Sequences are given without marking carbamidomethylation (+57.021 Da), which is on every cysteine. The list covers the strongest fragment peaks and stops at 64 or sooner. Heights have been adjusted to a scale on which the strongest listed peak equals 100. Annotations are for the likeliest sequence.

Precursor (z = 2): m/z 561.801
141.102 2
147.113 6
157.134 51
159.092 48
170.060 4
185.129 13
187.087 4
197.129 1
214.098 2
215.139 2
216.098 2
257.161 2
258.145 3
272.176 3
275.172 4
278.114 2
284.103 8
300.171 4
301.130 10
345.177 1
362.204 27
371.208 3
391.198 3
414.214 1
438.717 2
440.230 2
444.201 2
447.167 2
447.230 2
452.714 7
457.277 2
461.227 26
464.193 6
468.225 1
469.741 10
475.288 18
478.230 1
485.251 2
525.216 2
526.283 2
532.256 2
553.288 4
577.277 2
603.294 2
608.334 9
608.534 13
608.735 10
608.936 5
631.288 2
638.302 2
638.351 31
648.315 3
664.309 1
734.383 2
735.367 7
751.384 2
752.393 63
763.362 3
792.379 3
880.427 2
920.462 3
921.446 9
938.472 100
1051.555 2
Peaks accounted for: {"147.113": "y(1)", "275.172": "y(2)", "362.204": "y(3)", "475.288": "y(4)", "638.351": "y(5)", "752.393": "y(6)", "938.472": "y(7)", "469.741": "y(7)^2", "1051.555": "y(8)", "526.283": "y(8)^2", "185.129": "b(2)", "371.208": "b(3)", "485.251": "b(4)", "648.315": "b(5)", "257.161": "y(2)-18", "258.145": "y(2)-17", "345.177": "y(3)-17", "457.277": "y(4)-18", "734.383": "y(6)-18", "735.367": "y(6)-17", "920.462": "y(7)-18", "921.446": "y(7)-17", "461.227": "y(7)-17^2", "468.225": "b(4)-17", "631.288": "b(5)-17", "157.134": "a(2)", "553.288": "parent-17^2", "216.098": "internal SQ", "272.176": "internal LW-28", "278.114": "internal NY", "300.171": "internal LW", "301.130": "internal WN", "391.198": "internal NYL", "414.214": "internal LWN", "464.193": "internal WNY", "478.230": "internal NYLS", "577.277": "internal LWNY", "159.092": "imm(W)"}
Assignment: ALWNYLSQK [99%]
Modified residues: none
Chemical formula: C53H79N13O14
Theoretical neutral mass: 1121.5869 Da
Share of listed intensity explained: 83%
Cleavages seen: 8 of 8
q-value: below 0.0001
Measured neutral mass: 1121.587 Da
Probable co-eluting peptide: ELELLCSMK, 2+, precursor 561.78. Ions: y(4) 525.216, y(5) 638.302, y(6) 751.384, y(7) 880.427

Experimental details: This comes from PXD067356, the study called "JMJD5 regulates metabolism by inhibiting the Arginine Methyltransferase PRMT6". The study's record names Homo sapiens and Mus musculus. Sample conditions: genotype: JMJD5 catalytically dead mutant. The digesting enzyme was trypsin. Spectra were acquired by HCD fragmentation; the instrument was Orbitrap Fusion Lumos.